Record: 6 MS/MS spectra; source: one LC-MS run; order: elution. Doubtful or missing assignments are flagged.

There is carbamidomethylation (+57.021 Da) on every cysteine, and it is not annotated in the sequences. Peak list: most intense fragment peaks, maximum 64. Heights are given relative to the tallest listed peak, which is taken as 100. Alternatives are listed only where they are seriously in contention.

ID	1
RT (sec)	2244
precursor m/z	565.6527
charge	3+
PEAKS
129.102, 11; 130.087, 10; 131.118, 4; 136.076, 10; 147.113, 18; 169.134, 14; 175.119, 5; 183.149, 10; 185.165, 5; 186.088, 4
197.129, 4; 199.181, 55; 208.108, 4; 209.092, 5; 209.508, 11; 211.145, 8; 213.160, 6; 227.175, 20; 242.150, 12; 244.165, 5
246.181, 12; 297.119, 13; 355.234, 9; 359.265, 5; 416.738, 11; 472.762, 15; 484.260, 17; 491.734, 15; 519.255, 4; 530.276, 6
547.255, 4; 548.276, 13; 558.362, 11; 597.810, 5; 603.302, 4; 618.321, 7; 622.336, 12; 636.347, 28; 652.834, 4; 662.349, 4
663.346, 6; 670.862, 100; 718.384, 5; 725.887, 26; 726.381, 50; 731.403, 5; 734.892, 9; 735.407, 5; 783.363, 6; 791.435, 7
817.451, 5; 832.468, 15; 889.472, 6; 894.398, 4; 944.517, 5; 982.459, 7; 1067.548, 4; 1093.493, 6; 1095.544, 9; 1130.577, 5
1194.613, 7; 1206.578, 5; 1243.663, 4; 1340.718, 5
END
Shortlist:
- LLQPLDPVWHHIAR [fair]
Neutral mass: 1693.936 Da
Assigned peaks: 169.134 is int(PV-CO); 175.119 is y1; 183.149 is int(PL-CO); 197.129 is int(PV); 199.181 is a2; 211.145 is int(PL); 227.175 is b2; 242.150 is int(LQ); 355.234 is b3; 622.336 is y10²⁺; 662.349 is y11-NH3²⁺; 670.862 is y11²⁺; 725.887 is y12-H2O²⁺; 726.381 is y12-NH3²⁺; 734.892 is y12²⁺; 791.435 is y13²⁺; 1130.577 is y9; 1243.663 is y10; 1340.718 is y11

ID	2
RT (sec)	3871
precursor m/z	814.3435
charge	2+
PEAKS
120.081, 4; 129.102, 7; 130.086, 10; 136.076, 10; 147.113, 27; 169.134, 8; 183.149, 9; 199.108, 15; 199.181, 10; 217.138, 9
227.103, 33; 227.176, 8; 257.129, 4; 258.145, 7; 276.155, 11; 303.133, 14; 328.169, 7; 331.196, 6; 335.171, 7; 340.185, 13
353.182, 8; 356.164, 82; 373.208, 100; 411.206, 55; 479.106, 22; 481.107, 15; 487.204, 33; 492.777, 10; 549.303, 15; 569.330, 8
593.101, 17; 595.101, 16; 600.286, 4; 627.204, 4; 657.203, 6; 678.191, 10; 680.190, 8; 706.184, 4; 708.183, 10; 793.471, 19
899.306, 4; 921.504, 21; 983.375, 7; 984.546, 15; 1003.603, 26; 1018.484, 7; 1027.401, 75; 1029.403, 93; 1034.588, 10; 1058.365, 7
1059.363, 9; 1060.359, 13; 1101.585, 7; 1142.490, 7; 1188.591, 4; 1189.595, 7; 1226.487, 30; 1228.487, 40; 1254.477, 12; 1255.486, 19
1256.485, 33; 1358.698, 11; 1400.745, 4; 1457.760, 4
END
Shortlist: none found
Neutral mass: 1626.672 Da

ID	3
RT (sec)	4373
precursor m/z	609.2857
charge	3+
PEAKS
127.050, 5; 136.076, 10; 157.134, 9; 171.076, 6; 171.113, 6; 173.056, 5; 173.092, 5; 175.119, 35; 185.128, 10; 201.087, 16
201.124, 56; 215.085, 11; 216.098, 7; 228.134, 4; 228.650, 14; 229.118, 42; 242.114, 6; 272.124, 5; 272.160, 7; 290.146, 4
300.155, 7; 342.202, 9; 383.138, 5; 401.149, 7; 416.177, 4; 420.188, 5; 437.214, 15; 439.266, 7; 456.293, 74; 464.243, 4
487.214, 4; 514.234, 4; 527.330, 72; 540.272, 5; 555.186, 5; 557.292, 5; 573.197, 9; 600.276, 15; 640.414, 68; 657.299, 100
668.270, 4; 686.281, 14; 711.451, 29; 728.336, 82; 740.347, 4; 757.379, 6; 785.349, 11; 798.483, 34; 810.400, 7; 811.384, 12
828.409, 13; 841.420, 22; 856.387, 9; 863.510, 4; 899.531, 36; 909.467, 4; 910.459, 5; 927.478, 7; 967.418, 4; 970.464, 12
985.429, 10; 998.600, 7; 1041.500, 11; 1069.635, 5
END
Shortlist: unknown
Neutral mass: 1824.835 Da
Seems to contain ions of: DLLNTAEAVTSAIAPALR (3+), giving 175.119 is y1; 229.118 is b2; 342.202 is b3; 456.293 is y4; 527.330 is y5; 557.292 is b5; 640.414 is y6; 711.451 is y7; 798.483 is y8; 828.409 is b8; 899.531 is y9; 927.478 is b9; 998.600 is y10; 1069.635 is y11

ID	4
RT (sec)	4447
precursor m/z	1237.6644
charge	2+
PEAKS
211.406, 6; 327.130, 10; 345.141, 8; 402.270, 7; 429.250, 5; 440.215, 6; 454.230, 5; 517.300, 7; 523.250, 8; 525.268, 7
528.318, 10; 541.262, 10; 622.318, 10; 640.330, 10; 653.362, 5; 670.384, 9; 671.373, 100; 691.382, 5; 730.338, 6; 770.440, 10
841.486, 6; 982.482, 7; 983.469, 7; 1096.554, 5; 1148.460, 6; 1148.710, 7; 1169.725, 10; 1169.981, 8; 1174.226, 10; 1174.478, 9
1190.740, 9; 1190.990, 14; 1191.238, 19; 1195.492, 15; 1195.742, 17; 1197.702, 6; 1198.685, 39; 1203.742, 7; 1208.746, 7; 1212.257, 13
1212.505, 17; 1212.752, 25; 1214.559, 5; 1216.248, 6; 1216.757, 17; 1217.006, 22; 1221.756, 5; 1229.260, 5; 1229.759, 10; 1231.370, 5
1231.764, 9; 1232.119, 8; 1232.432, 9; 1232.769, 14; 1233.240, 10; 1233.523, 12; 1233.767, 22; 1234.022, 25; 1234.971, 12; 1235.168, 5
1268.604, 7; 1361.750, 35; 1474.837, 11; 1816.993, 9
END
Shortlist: unassigned
Neutral mass: 2473.314 Da

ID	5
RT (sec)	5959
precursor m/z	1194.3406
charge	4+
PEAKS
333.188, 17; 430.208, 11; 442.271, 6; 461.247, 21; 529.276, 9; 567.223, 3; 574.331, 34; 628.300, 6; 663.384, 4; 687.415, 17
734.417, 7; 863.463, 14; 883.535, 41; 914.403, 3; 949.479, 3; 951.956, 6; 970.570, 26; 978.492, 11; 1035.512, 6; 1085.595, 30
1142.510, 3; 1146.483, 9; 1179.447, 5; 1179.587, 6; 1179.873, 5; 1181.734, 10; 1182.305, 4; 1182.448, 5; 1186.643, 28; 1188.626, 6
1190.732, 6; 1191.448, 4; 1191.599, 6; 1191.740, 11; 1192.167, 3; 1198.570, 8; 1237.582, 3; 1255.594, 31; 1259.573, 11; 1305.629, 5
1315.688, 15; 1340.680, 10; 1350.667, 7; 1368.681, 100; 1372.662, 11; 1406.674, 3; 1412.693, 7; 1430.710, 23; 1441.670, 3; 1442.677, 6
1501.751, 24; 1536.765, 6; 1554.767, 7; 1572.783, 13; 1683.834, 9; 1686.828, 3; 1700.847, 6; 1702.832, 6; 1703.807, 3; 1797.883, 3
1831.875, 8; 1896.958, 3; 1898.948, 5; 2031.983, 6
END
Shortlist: none found
Neutral mass: 4773.333 Da

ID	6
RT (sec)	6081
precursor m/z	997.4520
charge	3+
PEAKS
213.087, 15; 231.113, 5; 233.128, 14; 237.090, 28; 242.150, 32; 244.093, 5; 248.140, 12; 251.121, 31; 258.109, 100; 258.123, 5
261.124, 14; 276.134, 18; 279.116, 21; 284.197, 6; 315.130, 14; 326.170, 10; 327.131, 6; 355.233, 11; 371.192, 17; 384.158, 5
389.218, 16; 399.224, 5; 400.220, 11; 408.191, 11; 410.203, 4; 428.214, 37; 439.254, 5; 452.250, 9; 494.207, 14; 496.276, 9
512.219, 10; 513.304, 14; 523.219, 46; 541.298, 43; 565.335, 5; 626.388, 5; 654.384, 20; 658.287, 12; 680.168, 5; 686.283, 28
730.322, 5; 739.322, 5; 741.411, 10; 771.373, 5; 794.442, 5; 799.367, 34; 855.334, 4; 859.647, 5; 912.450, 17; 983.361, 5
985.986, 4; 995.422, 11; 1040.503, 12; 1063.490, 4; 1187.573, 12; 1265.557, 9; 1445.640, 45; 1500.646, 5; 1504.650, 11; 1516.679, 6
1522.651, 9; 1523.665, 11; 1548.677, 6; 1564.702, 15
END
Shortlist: unidentified
Neutral mass: 2989.334 Da

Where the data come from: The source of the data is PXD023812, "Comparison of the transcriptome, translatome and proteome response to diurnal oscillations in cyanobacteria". The material is from Synechocystis sp. PCC 6803 substr. GT-I. Recorded for this sample: strain: PCC 6803 substrain GT-I; material: cells; medium: BG-11; setting: turbidostat photobioreactor, artificial day-night light regime, 7% CO2. Peptides were produced with trypsin as the protease. Instrument used: Q Exactive HF. Fragmentation used: HCD.